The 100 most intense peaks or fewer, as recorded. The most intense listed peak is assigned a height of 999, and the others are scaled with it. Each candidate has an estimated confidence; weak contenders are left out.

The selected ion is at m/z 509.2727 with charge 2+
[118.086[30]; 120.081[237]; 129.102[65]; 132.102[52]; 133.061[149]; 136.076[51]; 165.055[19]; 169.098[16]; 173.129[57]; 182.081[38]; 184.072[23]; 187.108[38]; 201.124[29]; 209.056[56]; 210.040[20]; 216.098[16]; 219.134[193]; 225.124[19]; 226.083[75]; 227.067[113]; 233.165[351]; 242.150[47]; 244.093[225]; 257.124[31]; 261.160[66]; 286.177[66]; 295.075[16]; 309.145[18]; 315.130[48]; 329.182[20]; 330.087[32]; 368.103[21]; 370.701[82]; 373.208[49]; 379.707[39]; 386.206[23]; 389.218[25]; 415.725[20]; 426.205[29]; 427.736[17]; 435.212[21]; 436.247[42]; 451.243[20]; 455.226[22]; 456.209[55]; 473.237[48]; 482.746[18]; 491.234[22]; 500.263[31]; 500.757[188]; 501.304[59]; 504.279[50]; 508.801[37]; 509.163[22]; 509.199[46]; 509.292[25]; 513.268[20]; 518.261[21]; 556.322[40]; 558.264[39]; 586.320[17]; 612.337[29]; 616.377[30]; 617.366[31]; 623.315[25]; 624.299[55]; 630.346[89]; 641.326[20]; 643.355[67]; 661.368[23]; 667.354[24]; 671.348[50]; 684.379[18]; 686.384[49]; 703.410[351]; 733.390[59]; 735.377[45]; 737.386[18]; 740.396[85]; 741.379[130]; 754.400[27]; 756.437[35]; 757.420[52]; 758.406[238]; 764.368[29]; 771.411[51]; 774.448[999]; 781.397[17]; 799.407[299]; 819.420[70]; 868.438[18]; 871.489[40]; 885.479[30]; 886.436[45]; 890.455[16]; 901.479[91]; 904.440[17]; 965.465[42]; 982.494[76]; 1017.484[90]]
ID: DQASRLQSL 99%
Modifications: none | Chemical formula: C41H72N14O16 | Theoretical neutral mass: 1016.5251 Da | Error: +5.7 ppm | Matched intensity: 46% | Backbone bonds with an ion: 7 of 8 | Measured neutral mass: 1016.531 Da
Fragment annotation: y1 = 132.102 | y2-H2O = 201.124 | a2 = 216.098 | y2 = 219.134 | b2-H2O = 226.083 | b2-NH3 = 227.067 | int(LQ) = 242.150 | b2 = 244.093 | b3 = 315.130 | y3-H2O = 329.182 | b8-NH3(2+) = 435.212 | p-H2O(2+) = 500.263 | p-NH3(2+) = 500.757 | b5 = 558.264 | y5 = 616.377 | a6 = 643.355 | b6 = 671.348 | y6-NH3 = 686.384 | y6 = 703.410 | y7-H2O = 756.437 | y7-NH3 = 757.420 | a7 = 771.411 | y7 = 774.448 | b7-H2O = 781.397 | b7 = 799.407 | y8-NH3 = 885.479 | b8 = 886.436
Further peaks fit a co-eluting peptide: FLQEKSPAV, charge 2, m/z 509.78; its peaks: y1 = 118.086 | b2 = 261.160 | y3 = 286.177 | y4 = 373.208 | b3 = 389.218 | y5 = 501.304 | b4 = 518.261 | y6 = 630.346 | b6 = 733.390 | y7 = 758.406 | y8 = 871.489 | b8 = 901.479

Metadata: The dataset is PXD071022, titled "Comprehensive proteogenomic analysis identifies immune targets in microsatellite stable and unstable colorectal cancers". The sample is from Homo sapiens. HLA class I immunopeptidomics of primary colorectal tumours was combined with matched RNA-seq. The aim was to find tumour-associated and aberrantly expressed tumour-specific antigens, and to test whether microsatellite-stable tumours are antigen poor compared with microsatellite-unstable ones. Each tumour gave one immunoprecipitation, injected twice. Sample conditions: material: primary tumor tissue (colon); clinical group: colorectal adenocarcinoma; extract: HLA class I peptides (W6/32 immunoprecipitation). Protease treatment was omitted before the peptides were measured. Instrument used: Orbitrap Ascend.